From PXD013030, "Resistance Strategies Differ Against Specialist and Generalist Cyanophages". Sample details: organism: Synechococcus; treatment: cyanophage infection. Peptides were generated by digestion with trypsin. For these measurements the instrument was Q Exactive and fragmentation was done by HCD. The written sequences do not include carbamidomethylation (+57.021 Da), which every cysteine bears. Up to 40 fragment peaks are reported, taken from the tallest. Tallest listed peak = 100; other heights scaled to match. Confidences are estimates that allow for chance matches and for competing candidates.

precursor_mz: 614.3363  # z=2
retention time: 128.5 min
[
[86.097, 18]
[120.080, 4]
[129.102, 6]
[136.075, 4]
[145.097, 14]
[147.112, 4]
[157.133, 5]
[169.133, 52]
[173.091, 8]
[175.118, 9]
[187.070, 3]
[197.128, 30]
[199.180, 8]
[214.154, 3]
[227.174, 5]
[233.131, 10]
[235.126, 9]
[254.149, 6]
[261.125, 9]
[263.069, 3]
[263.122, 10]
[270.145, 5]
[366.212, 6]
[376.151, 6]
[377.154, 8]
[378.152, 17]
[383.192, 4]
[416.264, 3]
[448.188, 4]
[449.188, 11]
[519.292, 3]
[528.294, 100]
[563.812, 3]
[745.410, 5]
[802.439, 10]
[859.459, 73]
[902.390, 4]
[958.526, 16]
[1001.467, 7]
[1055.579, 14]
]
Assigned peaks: none made
Sequence: no peptide assigned